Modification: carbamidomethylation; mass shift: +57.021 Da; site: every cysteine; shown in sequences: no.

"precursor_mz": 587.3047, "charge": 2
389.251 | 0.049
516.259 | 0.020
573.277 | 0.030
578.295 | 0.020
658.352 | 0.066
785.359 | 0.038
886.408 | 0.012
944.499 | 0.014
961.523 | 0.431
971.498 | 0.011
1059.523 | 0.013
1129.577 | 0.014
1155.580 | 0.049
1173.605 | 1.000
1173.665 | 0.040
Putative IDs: {"PDFRPGDTLR": "probable, 90%"}
Theoretical neutral mass: 1172.5938 Da; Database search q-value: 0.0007; Protein's organism: Caulobacter vibrioides; Neutral mass: 1172.595 Da
Ions assigned: 389.251 -> y3 | 516.259 -> b4 | 578.295 -> prec-18^2 | 658.352 -> y6 | 785.359 -> b7 | 886.408 -> b8 | 944.499 -> y8-17 | 961.523 -> y8 | 1059.523 -> y9-17 | 1173.605 -> prec

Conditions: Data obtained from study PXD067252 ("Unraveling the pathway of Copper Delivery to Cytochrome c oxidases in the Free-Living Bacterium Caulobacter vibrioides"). The sample under study is from Caulobacter vibrioides NA1000. Sample details: strain: NA1000; material: whole cells. Proteolysis was carried out with trypsin. Recorded on timsTOF Pro.